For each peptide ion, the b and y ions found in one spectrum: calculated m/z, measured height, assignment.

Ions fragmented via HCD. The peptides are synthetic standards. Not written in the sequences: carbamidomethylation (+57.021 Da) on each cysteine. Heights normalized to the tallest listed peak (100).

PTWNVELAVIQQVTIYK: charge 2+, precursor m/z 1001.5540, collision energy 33
[147.113:21] <y1>
[199.108:25] <b2>
[310.176:42] <y2>
[385.187:17] <b3>
[423.260:8] <y3>
[499.230:100] <b4>
[524.308:33] <y4>
[598.298:54] <b5>
[623.376:8] <y5>
[727.341:29] <b6>
[751.435:8] <y6>
[752.443:8] <y13++>
[840.425:21] <b7>
[879.493:38] <y7>
[911.462:29] <b8>
[992.578:50] <y8>
[1010.531:25] <b9>
[1091.646:46] <y9>
[1162.683:62] <y10>
[1275.767:33] <y11>
[1404.810:50] <y12>

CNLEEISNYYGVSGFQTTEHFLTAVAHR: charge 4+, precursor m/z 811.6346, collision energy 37
[175.119:60] <y1>
[275.081:60] <b2>
[312.178:18] <y2>
[383.215:43] <y3>
[388.165:43] <b3>
[482.283:23] <y4>
[517.208:34] <b4>
[526.293:19] <y9++>
[553.320:40] <y5>
[641.339:12] <y11++>
[646.250:61] <b5>
[654.368:47] <y6>
[691.862:28] <y12++>
[755.892:24] <y13++>
[759.334:28] <b6>
[767.452:68] <y7>
[829.426:18] <y14++>
[857.937:57] <y15++>
[901.453:94] <y16++>
[914.521:78] <y8>
[950.987:11] <y17++>
[960.409:16] <b8>
[979.498:79] <y18++>
[1051.580:100] <y9>
[1061.029:13] <y19++>
[1123.472:18] <b9>
[1180.622:39] <y10>
[1281.670:39] <y11>
[1382.718:36] <y12>
[1510.776:18] <y13>

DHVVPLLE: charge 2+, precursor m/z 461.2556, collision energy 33
[148.060:69] <y1>
[253.093:45] <b2>
[261.145:25] <y2>
[352.162:100] <b3>
[451.230:100] <b4>
[548.283:25] <b5>
[661.367:45] <b6>

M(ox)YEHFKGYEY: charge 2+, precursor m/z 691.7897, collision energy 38
[182.081:100] <y1>
[311.106:50] <b2>
[440.149:61] <b3>
[455.200:6] <b7++>
[472.219:14] <y7++>
[474.187:3] <y3>
[531.209:3] <y4>
[536.740:6] <y8++>
[577.208:44] <b4>
[618.272:8] <y9++>
[659.304:56] <y5>
[724.276:27] <b5>
[806.372:30] <y6>
[852.371:9] <b6>
[909.392:19] <b7>
[943.431:28] <y7>
[1072.473:19] <y8>

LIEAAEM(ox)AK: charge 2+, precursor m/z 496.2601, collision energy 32
[147.113:12] <y1>
[218.150:4] <y2>
[227.175:41] <b2>
[283.136:4] <y5++>
[356.218:7] <b3>
[365.185:13] <y3>
[494.228:8] <y4>
[565.265:19] <y5>
[636.302:36] <y6>
[765.345:100] <y7>
[878.429:11] <y8>

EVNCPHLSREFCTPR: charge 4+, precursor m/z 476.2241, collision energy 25
[229.118:2] <b2>
[272.172:3] <y2>
[373.219:2] <y3>
[434.884:31] <y10+++>
[467.235:89] <y11+++>
[520.578:55] <y12+++>
[526.751:10] <y8++>
[533.250:2] <y4>
[558.593:100] <y13+++>
[583.293:23] <y9++>
[591.615:6] <y14+++>
[651.822:14] <y10++>
[680.318:1] <y5>
[700.349:54] <y11++>
[780.364:1] <y12++>

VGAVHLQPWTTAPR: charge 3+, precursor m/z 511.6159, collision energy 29
[157.097:7] <b2>
[175.119:2] <y1>
[228.134:4] <b3>
[272.172:6] <y2>
[273.156:2] <y5++>
[327.203:2] <b4>
[343.209:14] <y3>
[353.206:7] <b7++>
[401.732:6] <b8++>
[414.722:22] <y7++>
[444.257:45] <y4>
[464.262:8] <b5>
[494.772:3] <b9++>
[545.304:100] <y5>
[577.346:10] <b6>
[595.819:1] <b11++>
[603.823:9] <y10++>
[653.357:3] <y11++>
[679.864:2] <b13++>
[688.875:8] <y12++>
[705.404:53] <b7>
[717.386:43] <y13++>
[731.383:15] <y6>
[802.457:5] <b8>
[828.436:31] <y7>
[956.495:9] <y8>
[988.536:4] <b9>
[1069.579:7] <y9>
[1206.638:1] <y10>

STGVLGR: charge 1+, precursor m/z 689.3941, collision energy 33
[175.119:100] <y1>
[232.140:14] <y2>
[246.108:22] <b3>
[345.177:93] <b4>
[345.224:18] <y3>
[458.261:24] <b5>
[501.314:13] <y5>